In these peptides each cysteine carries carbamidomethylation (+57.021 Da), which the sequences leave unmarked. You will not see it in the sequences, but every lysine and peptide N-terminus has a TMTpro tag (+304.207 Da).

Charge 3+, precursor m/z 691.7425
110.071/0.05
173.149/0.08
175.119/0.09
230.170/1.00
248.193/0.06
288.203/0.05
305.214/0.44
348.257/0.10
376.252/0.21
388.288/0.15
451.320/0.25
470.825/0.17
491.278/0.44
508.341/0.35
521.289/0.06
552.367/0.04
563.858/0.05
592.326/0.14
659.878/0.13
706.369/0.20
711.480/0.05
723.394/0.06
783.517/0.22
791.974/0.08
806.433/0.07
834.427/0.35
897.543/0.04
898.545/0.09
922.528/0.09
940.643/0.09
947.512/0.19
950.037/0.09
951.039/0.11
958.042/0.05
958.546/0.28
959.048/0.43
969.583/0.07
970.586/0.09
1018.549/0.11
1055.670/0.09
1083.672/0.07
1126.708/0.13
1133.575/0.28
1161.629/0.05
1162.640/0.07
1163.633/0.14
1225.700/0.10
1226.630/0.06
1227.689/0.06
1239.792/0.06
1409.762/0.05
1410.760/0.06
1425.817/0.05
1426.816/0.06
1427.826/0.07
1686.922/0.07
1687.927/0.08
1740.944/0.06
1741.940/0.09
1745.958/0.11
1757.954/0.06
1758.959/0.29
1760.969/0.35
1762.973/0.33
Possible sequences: {"ADTNQLADKGK": "99%"}
Monoisotopic mass: 2072.2048 Da
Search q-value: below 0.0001
Ions assigned:
m/z 305.214: tag ion
m/z 348.257: a1+
m/z 376.252: b1+
m/z 451.320: y1+
m/z 470.825: y3++
m/z 491.278: b2+
m/z 508.341: y2+
m/z 563.858: y5++
m/z 592.326: b3+
m/z 706.369: b4+
m/z 791.974: y9++
m/z 806.433: a5+
m/z 834.427: b5+
m/z 940.643: y3+
m/z 947.512: b6+
m/z 1018.549: b7+
m/z 1055.670: y4+
m/z 1126.708: y5+
m/z 1133.575: b8+
m/z 1239.792: y6+

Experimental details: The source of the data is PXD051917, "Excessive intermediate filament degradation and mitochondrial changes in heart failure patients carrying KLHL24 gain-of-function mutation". Sample organism: Homo sapiens. Protease: trypsin. Instrument: Orbitrap Exploris 480; fragmentation: HCD.